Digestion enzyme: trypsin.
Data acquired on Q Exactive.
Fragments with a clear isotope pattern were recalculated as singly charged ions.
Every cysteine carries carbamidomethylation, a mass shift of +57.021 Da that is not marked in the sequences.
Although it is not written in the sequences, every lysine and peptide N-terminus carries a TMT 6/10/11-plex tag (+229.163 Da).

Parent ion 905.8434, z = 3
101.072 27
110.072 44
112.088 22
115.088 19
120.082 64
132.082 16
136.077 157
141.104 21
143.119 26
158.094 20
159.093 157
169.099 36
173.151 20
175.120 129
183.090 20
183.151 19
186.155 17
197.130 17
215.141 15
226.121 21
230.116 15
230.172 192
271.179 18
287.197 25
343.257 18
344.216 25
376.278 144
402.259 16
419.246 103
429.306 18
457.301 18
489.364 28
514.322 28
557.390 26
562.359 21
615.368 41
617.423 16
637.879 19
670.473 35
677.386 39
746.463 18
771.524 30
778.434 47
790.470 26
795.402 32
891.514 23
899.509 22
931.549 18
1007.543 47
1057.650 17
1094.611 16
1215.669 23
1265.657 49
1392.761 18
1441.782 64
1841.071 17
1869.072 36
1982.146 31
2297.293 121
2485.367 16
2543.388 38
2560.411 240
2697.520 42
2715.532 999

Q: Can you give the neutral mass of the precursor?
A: Using (m/z − 1.00728) × 3, the mass is 2714.508 Da.

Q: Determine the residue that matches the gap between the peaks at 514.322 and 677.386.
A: The interval measures 163.064 and matches tyrosine (Y), residue mass 163.063.

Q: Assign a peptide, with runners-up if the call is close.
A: GGIGYLTLNRPQALNALSLDMIR (99%)

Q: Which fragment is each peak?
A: 101.072: immonium Q, 112.088: immonium R-NH3, 136.077: immonium Y, 158.094: y1-NH3, 175.120: y1, 230.172: cleaved tag, 271.179: y2-NH3, 287.197: b1, 344.216: b2, 419.246: y3, 429.306: a3, 457.301: b3, 514.322: b4, 637.879: b10++, 677.386: b5, 790.470: b6, 891.514: b7, 899.509: b15++, 1441.782: y13, 1841.071: a16, 1869.072: b16, 1982.146: b17, 2297.293: b20, 2715.532: p

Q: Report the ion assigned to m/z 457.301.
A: That peak, m/z 457.301, is b3: the first 3 residues (GGI), charge 1+.